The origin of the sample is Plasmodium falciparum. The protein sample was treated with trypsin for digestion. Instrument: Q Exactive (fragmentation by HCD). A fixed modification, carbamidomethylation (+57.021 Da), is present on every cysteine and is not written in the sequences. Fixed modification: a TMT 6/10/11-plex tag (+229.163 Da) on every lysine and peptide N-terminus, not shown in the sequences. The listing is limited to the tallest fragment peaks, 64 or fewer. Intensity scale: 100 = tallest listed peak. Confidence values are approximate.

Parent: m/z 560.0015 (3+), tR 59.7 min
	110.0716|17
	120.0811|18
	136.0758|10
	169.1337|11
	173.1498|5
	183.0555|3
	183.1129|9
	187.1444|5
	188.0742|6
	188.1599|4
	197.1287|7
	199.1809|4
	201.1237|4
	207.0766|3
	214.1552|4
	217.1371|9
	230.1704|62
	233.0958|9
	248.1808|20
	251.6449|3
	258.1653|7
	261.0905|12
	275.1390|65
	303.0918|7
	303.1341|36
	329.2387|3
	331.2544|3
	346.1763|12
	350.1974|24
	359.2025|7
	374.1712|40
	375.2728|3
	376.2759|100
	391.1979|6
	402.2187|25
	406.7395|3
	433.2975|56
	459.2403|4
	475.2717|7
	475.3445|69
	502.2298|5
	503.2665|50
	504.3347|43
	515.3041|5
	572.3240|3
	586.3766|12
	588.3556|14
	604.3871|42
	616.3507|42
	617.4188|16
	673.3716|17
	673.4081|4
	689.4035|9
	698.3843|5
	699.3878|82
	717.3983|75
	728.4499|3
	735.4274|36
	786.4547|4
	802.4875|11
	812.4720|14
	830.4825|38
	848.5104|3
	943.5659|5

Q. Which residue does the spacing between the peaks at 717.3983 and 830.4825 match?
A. Delta = 113.0842; match: leucine or isoleucine (L/I) (residue mass 113.0841).

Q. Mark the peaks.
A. [(376.2759, "y1"), (475.3445, "y2"), (604.3871, "y3"), (735.4274, "y4"), (848.5104, "y5"), (402.2187, "b2"), (503.2665, "b3"), (616.3507, "b4"), (717.3983, "b5"), (830.4825, "b6"), (943.5659, "b7"), (586.3766, "y3-H2O"), (699.3878, "b5-H2O"), (812.4720, "b6-H2O"), (475.2717, "a3"), (588.3556, "a4"), (689.4035, "a5"), (802.4875, "a6"), (233.0958, "int. ME-CO"), (261.0905, "int. ME"), (230.1704, "tag ion")]

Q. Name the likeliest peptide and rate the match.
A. GDTITLIMEVK, 99%